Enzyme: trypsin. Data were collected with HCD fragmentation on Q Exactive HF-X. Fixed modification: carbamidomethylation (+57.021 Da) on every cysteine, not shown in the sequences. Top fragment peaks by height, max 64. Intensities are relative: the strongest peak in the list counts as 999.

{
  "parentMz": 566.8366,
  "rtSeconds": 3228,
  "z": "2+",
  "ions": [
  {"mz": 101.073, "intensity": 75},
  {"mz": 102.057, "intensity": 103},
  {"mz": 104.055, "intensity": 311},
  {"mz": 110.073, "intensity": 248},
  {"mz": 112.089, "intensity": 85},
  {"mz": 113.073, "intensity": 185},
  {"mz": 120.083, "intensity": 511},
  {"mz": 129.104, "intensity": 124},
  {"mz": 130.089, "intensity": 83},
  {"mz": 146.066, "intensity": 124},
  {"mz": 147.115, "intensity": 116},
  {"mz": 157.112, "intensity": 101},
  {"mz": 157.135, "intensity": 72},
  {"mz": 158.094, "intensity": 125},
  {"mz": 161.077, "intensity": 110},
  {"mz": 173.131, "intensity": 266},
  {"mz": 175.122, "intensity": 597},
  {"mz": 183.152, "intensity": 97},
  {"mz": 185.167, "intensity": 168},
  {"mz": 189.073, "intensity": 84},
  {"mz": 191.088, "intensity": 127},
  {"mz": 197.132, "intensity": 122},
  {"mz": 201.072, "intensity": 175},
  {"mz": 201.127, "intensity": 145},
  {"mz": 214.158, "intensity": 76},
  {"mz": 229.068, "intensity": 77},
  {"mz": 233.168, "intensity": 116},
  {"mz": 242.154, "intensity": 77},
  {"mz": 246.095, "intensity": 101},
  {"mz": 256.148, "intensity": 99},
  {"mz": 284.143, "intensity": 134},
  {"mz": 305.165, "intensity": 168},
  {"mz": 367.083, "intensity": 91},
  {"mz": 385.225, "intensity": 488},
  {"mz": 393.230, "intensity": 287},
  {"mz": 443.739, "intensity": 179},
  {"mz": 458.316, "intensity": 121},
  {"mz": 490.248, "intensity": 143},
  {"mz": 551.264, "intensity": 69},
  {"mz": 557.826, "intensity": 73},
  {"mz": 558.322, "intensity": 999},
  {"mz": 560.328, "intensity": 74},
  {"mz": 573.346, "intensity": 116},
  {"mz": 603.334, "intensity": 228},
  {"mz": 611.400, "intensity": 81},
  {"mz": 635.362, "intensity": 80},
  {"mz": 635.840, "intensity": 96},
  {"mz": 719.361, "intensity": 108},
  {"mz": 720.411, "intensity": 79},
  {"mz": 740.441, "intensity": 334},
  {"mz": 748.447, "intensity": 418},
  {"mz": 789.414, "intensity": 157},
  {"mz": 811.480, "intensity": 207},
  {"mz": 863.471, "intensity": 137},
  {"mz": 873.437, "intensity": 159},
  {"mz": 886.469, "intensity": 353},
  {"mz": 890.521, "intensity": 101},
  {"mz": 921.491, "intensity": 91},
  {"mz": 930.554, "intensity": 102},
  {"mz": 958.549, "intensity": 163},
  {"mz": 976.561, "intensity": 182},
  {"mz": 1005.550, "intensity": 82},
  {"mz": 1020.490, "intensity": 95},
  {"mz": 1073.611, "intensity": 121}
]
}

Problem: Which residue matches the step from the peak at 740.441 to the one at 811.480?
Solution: Taking the difference yields 71.039, in agreement with alanine (A), residue mass 71.037.

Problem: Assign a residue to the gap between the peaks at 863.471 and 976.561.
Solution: Difference 113.090, in line with leucine or isoleucine (L/I) (residue mass 113.084).

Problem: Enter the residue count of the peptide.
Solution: 9 residues.

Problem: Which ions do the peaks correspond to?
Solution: 175.122 (y1 +R) | 393.230 (y3 +AF) | 635.362 (y5 +LE) | 748.447 (y6 +I) | 863.471 (y7 +D) | 976.561 (y8 +L) | 385.225 (b3 +RLD) | 611.400 (b5 +IL) | 740.441 (b6 +E) | 811.480 (b7 +A) | 958.549 (b8 +F) | 157.112 (y1-H2O) | 158.094 (y1-NH3) | 305.165 (y2-NH3) | 930.554 (a8) | 557.826 (precursor-H2O²⁺) | 558.322 (precursor-NH3²⁺) | 102.057 (imm E) | 112.089 (imm R-NH3) | 120.083 (imm F)

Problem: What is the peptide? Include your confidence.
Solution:
#1 RLDILEAFR - 0.99